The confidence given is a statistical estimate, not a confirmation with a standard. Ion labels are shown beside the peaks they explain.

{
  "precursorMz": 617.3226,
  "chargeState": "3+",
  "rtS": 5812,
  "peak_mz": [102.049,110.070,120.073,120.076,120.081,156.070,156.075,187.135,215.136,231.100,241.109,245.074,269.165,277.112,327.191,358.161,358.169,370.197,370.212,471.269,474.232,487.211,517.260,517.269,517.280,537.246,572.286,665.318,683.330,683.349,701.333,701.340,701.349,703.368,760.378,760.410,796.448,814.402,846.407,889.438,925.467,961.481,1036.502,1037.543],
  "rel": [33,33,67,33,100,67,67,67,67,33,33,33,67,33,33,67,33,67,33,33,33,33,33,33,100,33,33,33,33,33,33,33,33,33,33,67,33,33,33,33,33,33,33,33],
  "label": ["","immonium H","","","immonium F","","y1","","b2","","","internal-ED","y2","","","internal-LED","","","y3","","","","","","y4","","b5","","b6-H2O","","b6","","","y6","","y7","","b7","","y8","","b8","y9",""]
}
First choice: TLEDLEIFEGSVFTIH (99%)
Modified residues: none
Molecular formula: C85H128N18O28
Bonds covered: 11 of 15
Residues the ladder does not order: T1-L2, E3-L5, S11-V12

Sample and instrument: This one is from Chlamydomonas reinhardtii. For digestion, trypsin was used. Source instrument: TripleTOF 5600.